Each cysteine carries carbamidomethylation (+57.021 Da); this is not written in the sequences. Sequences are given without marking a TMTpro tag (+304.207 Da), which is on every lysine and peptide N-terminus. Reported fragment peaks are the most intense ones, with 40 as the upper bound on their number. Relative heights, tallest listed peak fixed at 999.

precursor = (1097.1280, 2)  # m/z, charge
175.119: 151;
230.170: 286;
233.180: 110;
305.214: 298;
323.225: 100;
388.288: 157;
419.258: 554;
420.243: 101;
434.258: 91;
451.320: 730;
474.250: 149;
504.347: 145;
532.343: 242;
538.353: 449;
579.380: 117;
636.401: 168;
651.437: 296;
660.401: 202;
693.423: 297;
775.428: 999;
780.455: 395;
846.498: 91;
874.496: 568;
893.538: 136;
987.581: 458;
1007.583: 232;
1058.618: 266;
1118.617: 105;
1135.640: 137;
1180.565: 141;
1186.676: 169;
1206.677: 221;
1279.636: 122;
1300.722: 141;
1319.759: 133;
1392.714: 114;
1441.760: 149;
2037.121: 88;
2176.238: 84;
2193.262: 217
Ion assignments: 451.320 y1; 579.380 y2; 636.401 y3; 693.423 y4; 780.455 y5; 893.538 y6; 1007.583 y7; 1135.640 y8; 1206.677 y9; 1319.759 y10; 419.258 b1; 532.343 b2; 660.401 b3; 775.428 b4; 874.496 b5; 987.581 b6; 1058.618 b7; 1186.676 b8; 1300.722 b9; 1118.617 y8-NH3; 504.347 a2; 846.498 a5; 2193.262 precursor; 305.214 cleaved tag
Proposed peptide: NIQDVLAQNLSGGQK (firm, 99%)
PTMs: only the fixed ones
Explained intensity: 73%
Source protein: ABC-type organic anion transporter ABCA8 (ABCA8, O94911)
Protein's organism: Homo sapiens
Precursor neutral mass: 2192.241 Da

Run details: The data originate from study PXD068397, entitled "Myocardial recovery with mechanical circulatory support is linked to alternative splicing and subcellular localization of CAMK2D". The sample material stems from Homo sapiens. The proteins underwent trypsin digestion. The instrument used was Q Exactive HF-X. The peak lists were processed by MaxQuant, which moves fragments of known charge to their 1+ m/z.